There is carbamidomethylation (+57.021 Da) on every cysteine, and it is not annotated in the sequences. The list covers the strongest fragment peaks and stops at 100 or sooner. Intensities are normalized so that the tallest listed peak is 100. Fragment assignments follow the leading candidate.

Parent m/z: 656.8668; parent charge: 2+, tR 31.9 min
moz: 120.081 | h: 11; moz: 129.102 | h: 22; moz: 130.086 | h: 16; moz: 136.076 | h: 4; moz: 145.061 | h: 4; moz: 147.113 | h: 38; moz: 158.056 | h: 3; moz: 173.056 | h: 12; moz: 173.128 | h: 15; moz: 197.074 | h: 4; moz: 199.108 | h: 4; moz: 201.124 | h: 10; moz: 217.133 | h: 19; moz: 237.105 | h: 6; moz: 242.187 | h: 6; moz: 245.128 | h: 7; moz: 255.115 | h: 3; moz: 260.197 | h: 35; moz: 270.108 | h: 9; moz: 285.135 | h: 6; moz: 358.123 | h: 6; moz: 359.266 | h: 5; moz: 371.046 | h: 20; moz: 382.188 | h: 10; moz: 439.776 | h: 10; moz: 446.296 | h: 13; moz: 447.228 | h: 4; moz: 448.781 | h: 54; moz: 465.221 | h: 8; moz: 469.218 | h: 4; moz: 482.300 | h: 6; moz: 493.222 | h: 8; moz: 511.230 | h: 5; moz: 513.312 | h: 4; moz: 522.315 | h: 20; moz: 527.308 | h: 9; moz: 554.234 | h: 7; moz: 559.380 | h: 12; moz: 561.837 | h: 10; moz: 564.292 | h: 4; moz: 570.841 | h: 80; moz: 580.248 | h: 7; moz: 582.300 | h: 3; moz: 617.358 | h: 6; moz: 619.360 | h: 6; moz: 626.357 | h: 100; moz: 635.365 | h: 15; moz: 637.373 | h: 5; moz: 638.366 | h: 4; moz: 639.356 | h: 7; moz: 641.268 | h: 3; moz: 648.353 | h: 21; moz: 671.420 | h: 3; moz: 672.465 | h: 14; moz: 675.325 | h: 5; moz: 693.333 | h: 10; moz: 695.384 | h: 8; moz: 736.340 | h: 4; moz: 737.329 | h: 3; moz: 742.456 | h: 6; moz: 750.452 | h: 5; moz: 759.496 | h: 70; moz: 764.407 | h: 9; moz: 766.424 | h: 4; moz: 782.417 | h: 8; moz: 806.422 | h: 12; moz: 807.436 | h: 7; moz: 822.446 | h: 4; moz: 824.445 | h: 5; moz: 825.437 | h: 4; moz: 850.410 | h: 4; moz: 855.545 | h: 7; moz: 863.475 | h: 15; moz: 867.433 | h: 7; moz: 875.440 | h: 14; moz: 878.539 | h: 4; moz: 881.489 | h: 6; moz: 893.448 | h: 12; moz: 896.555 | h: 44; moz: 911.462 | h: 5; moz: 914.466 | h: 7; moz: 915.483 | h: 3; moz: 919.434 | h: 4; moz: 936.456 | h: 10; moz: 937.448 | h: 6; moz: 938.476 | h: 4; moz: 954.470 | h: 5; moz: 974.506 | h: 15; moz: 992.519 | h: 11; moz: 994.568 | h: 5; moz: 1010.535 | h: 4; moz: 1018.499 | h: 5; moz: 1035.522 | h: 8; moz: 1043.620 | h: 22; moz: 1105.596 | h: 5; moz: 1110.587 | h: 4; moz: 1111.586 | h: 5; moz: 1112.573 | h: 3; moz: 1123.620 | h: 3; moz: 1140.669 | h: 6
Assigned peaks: 147.113 (y1 +K), 260.197 (y2 +L), 359.266 (y3 +V), 446.296 (y4 +S), 559.380 (y5 +L), 672.465 (y6 +I), 759.496 (y7 +S), 896.555 (y8 +H), 448.781 (y8²⁺), 1043.620 (y9 +F), 522.315 (y9²⁺), 1140.669 (y10 +P), 570.841 (y10²⁺), 173.056 (b1 +(+43.01)-E), 270.108 (b2 +P), 554.234 (b4 +FH), 641.268 (b5 +S), 867.433 (b7 +IL), 954.470 (b8 +S), 129.102 (y1-H2O), 130.086 (y1-NH3), 242.187 (y2-H2O), 878.539 (y8-H2O), 439.776 (y8-H2O²⁺), 513.312 (y9-H2O²⁺), 561.837 (y10-H2O²⁺), 736.340 (b6-H2O), 936.456 (b8-H2O), 1035.522 (b9-H2O), 145.061 (a1), 648.353 (prec-NH3²⁺), 173.128 (int(SI-CO)), 201.124 (int(SI)), 217.133 (int(PF-CO)), 245.128 (int(PF)), 285.135 (int(FH)), 382.188 (int(PFH)), 469.218 (int(PFHS)), 582.300 (int(PFHSI)), 695.384 (int(PFHSIL)), 120.081 (imm F)
What it could be:
1) (+43.01)-EPFHSILSVLK (99%)
Elemental formula: C61H97N15O17; Calculated monoisotopic mass: 1311.7187 Da; Intensity explained: 58%; Bond coverage: 10 of 10; Source protein: NAD(P)H-hydrate epimerase (NAXE, Q8NCW5); Observed mass: 1311.719 Da; Order not shown by the fragments: none

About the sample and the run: The sample was taken from Homo sapiens. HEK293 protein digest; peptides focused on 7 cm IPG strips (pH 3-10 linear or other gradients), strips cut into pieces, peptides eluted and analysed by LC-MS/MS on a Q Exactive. Proteins were subjected to digestion with trypsin. Fragmentation = HCD.